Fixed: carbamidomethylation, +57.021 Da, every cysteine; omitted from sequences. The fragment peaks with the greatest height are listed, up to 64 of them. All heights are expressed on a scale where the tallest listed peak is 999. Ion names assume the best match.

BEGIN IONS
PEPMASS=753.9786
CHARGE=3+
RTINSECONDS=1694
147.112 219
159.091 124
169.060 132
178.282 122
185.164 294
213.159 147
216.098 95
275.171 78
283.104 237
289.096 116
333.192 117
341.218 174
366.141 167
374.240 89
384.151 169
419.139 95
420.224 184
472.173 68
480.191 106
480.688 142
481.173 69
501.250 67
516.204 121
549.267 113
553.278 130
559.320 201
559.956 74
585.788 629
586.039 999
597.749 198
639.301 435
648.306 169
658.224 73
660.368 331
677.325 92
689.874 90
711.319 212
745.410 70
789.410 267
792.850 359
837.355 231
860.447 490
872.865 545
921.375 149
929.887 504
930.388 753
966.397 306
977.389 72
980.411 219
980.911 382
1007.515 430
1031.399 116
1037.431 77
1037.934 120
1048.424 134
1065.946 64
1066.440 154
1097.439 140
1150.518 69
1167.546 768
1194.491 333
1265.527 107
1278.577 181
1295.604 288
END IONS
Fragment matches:
147.11 y(1)
333.19 y(2)
420.22 y(3)
549.27 y(4)
677.33 y(5)
837.36 y(6)
966.40 y(7)
1097.44 y(8)
1194.49 y(9)
597.75 y(9)²⁺
1265.53 y(10)
711.32 y(11)²⁺
792.85 y(12)²⁺
872.87 y(13)²⁺
929.89 y(14)²⁺
980.41 y(15)²⁺
1037.43 y(16)²⁺
1065.95 y(17)²⁺
516.20 b(5)
1066.44 b(9)
921.38 y(14)-NH3²⁺
169.06 b(2)-H2O
283.10 b(3)-H2O
384.15 b(4)-H2O
658.22 b(6)-H2O
977.39 b(8)-H2O
1048.42 b(9)-H2O
159.09 imm. W
930.39 y(14)²⁺ 13C
980.91 y(15)²⁺ 13C
1037.93 y(16)²⁺ 13C
Possible identities:
#1 EGNTNCYRAPMECQESWK | very high, 99%
Modifications: only the fixed ones | Elemental formula: C92H138N28O33S3 | Theoretical neutral mass: 2258.9143 Da | Precursor mass error: -0.2 ppm | Bonds covered: 17 of 17 | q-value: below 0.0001 | Source protein: Hyaluronan mediated motility receptor (HMMR, O75330) | Organism: Homo sapiens | Order taken from the database: none

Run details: The study's record names Homo sapiens and Mus musculus. The sample: genotype: JMJD5 catalytically dead mutant. Peptides were produced with trypsin as the protease. Acquisition details: instrument Orbitrap Fusion Lumos, fragmentation HCD.